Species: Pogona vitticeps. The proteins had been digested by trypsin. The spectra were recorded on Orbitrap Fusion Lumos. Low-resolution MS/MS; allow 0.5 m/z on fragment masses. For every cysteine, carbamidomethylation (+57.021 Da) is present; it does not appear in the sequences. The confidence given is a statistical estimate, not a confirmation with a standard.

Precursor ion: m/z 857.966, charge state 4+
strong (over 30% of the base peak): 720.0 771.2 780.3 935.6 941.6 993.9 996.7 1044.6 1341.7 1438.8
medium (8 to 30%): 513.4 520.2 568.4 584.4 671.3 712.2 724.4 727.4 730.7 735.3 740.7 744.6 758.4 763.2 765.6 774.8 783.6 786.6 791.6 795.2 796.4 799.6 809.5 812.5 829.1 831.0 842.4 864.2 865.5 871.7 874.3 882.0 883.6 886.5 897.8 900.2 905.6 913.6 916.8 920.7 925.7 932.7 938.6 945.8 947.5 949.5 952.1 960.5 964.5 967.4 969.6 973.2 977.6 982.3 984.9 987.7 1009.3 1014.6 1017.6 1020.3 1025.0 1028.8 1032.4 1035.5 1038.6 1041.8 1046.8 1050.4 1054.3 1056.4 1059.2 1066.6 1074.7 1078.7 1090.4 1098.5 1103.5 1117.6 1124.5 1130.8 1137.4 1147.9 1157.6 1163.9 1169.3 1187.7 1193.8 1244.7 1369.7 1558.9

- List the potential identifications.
  1) HILPRGAPVPPPPASAPAYTPPSISASSQAPAVAR - almost certain, 99%

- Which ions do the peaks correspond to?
  y15++ (720.0), b9 (941.6), y15 (1438.8), b16++ (780.3), y11 (1044.6), y14 (1341.7), b18++ (864.2), b19++ (945.8), y9 (886.5), y8 (799.6), b10 (1038.6), b15++ (744.6), b16 (1558.9), y5 (513.4), y13 (1244.7), y6 (584.4), b11++ (568.4), y12 (1157.6), b7-H2O (727.4)